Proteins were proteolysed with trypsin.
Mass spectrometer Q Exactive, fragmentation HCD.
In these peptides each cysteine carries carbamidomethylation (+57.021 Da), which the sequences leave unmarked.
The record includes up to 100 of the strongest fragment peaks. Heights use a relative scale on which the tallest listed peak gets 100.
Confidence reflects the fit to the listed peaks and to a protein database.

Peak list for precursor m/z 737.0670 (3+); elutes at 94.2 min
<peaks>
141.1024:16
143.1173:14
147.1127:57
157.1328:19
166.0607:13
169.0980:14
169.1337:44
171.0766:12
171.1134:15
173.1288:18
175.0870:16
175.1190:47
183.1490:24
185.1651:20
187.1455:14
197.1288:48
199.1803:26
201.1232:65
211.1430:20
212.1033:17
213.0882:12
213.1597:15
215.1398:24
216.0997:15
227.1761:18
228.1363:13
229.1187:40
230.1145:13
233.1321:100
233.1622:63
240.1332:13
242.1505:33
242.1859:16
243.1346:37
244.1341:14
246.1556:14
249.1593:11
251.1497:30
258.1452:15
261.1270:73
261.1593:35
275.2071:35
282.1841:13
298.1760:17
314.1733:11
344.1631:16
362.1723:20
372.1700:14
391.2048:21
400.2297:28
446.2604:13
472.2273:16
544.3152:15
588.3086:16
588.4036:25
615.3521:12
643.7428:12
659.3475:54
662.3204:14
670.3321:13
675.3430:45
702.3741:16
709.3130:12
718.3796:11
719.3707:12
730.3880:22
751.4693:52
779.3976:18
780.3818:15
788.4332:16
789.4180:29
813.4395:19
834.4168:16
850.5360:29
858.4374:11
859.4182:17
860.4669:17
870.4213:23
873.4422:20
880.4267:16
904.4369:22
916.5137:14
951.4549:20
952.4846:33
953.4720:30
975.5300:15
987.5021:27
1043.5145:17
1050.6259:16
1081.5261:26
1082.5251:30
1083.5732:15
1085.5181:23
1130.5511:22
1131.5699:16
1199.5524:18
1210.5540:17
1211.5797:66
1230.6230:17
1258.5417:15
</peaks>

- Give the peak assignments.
  147.1127 is y1 +K, 275.2071 is y2 +K, 588.4036 is y5 +SII, 751.4693 is y6 +Y, 850.5360 is y7 +V, 1050.6259 is y9 +AE, 860.4669 is y15 2+, 261.1270 is b2 +M[+15.9949]L, 362.1723 is b3 +T, 1230.6230 is b11, 197.1288 is b2-CH4SO, 298.1760 is b3-CH4SO, 344.1631 is b3-H2O, 472.2273 is b4-H2O, 233.1321 is a2

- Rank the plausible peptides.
  M[+15.9949]LTQPLKESDAEVYSIIKK
Estimated confidence: very strong

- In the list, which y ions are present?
  y1, y2, y5, y6, y7, y9 and y15.

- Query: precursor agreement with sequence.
  Taking 737.0643 as the calculated m/z, the error equals +3.6 ppm.

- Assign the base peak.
  At m/z 233.1321 the ion is a2, which denotes the first 2 residues (ML), charge 1+, minus CO.

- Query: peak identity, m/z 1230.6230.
  The annotation at m/z 1230.6230 is b11, which stands for the first 11 residues (MLTQPLKESDA), charge 1+.